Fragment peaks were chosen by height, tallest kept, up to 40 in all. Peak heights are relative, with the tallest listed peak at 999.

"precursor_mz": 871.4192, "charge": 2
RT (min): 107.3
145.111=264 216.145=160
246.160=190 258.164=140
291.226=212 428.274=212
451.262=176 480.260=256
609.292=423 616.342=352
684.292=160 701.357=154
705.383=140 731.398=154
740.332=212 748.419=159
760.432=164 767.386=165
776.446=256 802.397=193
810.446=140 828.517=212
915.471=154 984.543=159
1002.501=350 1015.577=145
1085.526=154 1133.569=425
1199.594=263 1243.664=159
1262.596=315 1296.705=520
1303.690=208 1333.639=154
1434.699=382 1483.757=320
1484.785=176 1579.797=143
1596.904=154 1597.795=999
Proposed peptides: {"(itraq4)-YTAEMSIADAVAEAR": 0.99}
Chemical formula: C71[13C]3H120N19[15N]O26S | Precursor error: -13.5 ppm | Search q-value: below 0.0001 | Precursor neutral mass: 1740.824 Da | Order taken from the database: S6-I7, A8-D9, A10-E13, A14-R15
Fragment assignments: 145.11 is tag ion | 246.16 is y2+ | 480.26 is b3+ | 609.29 is b4+ | 616.34 is y6+ | 740.33 is b5+ | 802.40 is y8+ | 1133.57 is y11+ | 1262.60 is y12+ | 1333.64 is y13+ | 1434.70 is y14+

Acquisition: The origin of the sample is Acidithiobacillus ferrooxidans ATCC 53993. The sample: strain: ATCC 53993; material: cells; itraq mix: control (114), adapted to 100 mM CdSO4 (115), 60 min shock in 75 mM CdSO4 (116). Proteins were proteolysed with trypsin. Source instrument: TripleTOF 5600.